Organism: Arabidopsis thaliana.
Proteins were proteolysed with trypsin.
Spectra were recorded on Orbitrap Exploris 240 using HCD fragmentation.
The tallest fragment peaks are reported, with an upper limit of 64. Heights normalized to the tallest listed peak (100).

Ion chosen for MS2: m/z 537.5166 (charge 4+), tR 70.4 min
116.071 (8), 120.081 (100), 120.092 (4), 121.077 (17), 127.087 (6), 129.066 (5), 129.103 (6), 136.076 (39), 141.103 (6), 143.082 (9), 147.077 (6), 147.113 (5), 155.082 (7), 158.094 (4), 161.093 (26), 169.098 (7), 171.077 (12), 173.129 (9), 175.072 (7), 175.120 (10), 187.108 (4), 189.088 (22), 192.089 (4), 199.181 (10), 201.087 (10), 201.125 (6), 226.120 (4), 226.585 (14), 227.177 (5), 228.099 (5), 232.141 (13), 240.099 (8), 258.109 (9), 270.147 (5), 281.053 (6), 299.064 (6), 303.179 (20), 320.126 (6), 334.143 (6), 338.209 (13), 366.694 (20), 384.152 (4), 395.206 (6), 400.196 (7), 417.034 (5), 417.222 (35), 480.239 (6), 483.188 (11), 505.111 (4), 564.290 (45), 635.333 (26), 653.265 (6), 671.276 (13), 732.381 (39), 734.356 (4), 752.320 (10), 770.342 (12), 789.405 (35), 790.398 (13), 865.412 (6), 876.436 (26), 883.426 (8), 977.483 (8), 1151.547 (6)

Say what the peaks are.
120.08 -> immonium F, 127.09 -> int. GP-CO, 129.07 -> int. AG, 136.08 -> immonium Y, 141.10 -> int. PA-CO, 147.08 -> int. SS-CO, 155.08 -> int. GP, 158.09 -> y1-NH3+, 161.09 -> a2+, 169.10 -> int. PA, 171.08 -> b2-H2O+, 173.13 -> int. LS-CO, 175.07 -> int. SS, 175.12 -> y1+, 189.09 -> b2+, 199.18 -> int. LL-CO, 201.13 -> int. LS, 226.12 -> int. GPA, 227.18 -> int. LL, 232.14 -> y2+, 303.18 -> y3+, 320.13 -> int. GFD, 334.14 -> b3-H2O+, 366.69 -> y7++, 395.21 -> y8++, 400.20 -> y4-NH3+, 417.22 -> y4+, 480.24 -> y10-H2O++, 483.19 -> int. YGFD, 564.29 -> y5+, 635.33 -> y6+, 653.27 -> b6-H2O+, 671.28 -> b6+, 732.38 -> y7+, 752.32 -> b7-H2O+, 770.34 -> b7+, 789.41 -> y8+, 865.41 -> b8-H2O+, 876.44 -> y9+, 883.43 -> b8+, 977.48 -> y10+, 1151.55 -> y12+

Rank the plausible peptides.
TSYGFDVLLSSTSGPAFNAGR
Match confidence: 0.99
Next best: -

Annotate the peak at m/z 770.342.
m/z 770.342 is b7+: the first 7 residues (TSYGFDV), charge 1+.

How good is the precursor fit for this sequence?
The expected m/z is 537.5156, making the error +2.0 ppm.